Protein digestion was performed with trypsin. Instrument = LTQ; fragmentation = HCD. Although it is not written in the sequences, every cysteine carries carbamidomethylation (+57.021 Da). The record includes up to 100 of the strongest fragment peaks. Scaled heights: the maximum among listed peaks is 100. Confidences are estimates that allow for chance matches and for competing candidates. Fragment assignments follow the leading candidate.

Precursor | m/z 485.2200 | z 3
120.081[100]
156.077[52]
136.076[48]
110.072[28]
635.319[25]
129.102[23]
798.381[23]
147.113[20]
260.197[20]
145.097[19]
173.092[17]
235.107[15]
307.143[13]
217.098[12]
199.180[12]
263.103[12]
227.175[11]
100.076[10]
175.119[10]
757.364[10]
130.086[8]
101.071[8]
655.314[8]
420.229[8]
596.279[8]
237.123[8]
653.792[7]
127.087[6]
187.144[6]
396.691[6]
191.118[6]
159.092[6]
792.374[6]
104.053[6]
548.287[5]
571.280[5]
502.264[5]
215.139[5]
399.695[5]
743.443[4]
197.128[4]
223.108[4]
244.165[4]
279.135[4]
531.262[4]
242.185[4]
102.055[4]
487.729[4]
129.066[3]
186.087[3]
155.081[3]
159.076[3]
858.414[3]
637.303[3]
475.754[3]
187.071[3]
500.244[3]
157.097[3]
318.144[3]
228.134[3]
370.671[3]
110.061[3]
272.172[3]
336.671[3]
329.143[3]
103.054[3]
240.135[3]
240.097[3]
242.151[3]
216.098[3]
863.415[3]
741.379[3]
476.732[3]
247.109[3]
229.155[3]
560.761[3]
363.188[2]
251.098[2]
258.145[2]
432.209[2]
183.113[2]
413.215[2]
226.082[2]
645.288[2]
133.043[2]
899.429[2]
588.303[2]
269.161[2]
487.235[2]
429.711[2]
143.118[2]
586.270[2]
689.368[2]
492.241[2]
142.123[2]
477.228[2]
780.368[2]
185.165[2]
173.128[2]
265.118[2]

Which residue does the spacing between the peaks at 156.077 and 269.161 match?
It works out to 113.084, which fits leucine or isoleucine (L/I) (residue mass 113.084).

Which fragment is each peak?
156.077 [y1 +H] | 269.161 [y2 +I] | 413.215 [y4 +SG] | 655.314 [y7 +GAN] | 792.374 [y8 +H] | 396.691 [y8²⁺] | 863.415 [y9 +A] | 432.209 [y9²⁺] | 560.761 [y11²⁺ +EQ] | 596.279 [y12²⁺ +A] | 653.792 [y13²⁺ +D] | 263.103 [b2 +FD] | 637.303 [y7-H2O] | 487.235 [y10-H2O²⁺] | 487.729 [y10-NH3²⁺] | 235.107 [a2] | 240.135 [internal SGI-H2O] | 258.145 [internal SGI] | 329.143 [internal AEQ] | 101.071 [imm(Q)] | 102.055 [imm(E)] | 110.072 [imm(H)] | 120.081 [imm(F)]

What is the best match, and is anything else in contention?
FDAEQAHGANSGIH
Conf.: 99%
Competing matches: none in contention

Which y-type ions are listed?
y1, y2, y4, y7, y8, y9, y11, y12 and y13.

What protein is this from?
L-ascorbate peroxidase 1, cytosolic (APX1, Q05431), residues 62 to 75 (not unique: other genes encoding it, 1).